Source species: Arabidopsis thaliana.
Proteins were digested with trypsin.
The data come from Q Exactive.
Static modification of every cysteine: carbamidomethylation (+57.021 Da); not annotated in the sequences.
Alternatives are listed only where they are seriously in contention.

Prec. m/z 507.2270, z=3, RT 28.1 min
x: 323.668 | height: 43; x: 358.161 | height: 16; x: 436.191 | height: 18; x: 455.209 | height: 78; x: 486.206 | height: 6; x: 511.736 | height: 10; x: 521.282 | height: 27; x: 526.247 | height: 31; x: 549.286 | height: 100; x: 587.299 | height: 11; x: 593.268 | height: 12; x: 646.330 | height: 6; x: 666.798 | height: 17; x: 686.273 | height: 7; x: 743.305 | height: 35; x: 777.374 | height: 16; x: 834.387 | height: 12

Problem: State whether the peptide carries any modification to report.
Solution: None to report.

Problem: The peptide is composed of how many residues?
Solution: 15 residues in total.

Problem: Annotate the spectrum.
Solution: 358.16 -> y3 +MAH, 455.21 -> y4 +P, 526.25 -> y5 +A, 686.27 -> y6 +C, 743.31 -> y7 +G, 486.21 -> y9++ +PM, 436.19 -> b5, 549.29 -> b6 +L, 646.33 -> b7 +P, 323.67 -> b7++, 777.37 -> b8 +M, 834.39 -> b9 +G, 521.28 -> a6

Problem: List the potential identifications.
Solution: SGHPGLPMGCAPMAH, probability 99%

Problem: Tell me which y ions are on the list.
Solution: y3, y4, y5, y6, y7 and y9.

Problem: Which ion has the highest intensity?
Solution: Peak at m/z 549.286, assigned b6: the first 6 residues (SGHPGL), charge 1+.

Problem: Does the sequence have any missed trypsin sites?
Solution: Count: 0.

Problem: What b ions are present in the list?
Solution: b5, b6, b7, b8 and b9.